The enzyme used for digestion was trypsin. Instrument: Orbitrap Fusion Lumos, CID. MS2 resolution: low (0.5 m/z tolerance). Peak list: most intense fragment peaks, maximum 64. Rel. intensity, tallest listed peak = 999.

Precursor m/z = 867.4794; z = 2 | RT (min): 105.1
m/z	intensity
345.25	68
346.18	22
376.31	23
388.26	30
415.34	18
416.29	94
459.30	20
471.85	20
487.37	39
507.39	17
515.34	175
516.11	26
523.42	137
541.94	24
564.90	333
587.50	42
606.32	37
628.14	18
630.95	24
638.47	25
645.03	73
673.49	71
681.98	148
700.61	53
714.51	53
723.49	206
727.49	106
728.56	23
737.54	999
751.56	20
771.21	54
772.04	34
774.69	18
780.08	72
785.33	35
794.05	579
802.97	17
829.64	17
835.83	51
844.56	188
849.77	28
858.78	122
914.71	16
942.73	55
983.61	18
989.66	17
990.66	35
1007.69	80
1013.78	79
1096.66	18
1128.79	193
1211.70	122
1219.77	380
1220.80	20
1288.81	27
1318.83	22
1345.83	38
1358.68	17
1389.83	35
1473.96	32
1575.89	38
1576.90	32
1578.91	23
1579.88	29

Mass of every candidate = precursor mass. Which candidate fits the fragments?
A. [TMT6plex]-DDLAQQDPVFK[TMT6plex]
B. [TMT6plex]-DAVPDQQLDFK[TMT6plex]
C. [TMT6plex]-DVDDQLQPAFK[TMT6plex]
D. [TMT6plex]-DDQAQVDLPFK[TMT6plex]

[TMT6plex]-DAVPDQQLDFK[TMT6plex], candidate B. Matched b and y ions stand at 7 for A, 16 for B, 6 for C and 6 for D.

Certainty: 0.99
Interpreted peaks: 1219.77 is y8+, 515.34 is b3+, 523.42 is y2+, 858.78 is prec-H2O++, 1211.70 is b9+, 727.49 is b5+, 416.29 is b2+, 1007.69 is y6+, 345.25 is b1+, 487.37 is a3+, 1389.83 is y10+, 990.66 is y6-NH3+, 388.26 is a2+, 638.47 is y3+, 376.31 is y1+, 728.56 is b5+ 13C, 1318.83 is y9+, 751.56 is y4+, 1220.80 is y8+ 13C, 1096.66 is b8+, 983.61 is b7+, 989.66 is y6-H2O+, 1358.68 is b10+